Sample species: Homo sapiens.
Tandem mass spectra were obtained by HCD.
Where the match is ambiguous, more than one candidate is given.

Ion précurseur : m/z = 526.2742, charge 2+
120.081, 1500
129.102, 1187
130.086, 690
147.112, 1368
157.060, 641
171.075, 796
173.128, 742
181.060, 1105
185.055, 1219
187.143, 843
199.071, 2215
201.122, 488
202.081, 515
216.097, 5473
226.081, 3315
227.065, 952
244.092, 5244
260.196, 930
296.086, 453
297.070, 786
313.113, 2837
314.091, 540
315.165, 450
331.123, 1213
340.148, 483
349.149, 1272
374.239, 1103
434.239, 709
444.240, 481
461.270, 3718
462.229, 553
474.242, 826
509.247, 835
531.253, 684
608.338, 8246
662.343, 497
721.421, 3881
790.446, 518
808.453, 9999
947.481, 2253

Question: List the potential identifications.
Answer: {"NESIFSNIK": "99%"}

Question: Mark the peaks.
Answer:
120.081 immonium F
129.102 y1-H2O
130.086 y1-NH3
147.112 y1
173.128 internal-SI-CO
201.122 internal-SI
202.081 internal-SN
216.097 a2
226.081 b2-H2O
227.065 b2-NH3
244.092 b2
260.196 y2
313.113 b3-H2O
315.165 internal-SNI
331.123 b3
349.149 internal-FSN
374.239 y3
444.240 y4-NH3
461.270 y4
608.338 y5
721.421 y6
790.446 y7-H2O
808.453 y7

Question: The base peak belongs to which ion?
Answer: m/z 808.453 is due to y7, that is, the last 7 residues (SIFSNIK), charge 1+.

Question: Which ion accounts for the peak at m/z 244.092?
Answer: Peak m/z 244.092 -> b2: the first 2 residues (NE), charge 1+.

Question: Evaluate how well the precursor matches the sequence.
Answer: Since the calculated m/z is 526.2746, the error works out to -0.7 ppm.

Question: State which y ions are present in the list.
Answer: y1, y2, y3, y4, y5, y6 and y7.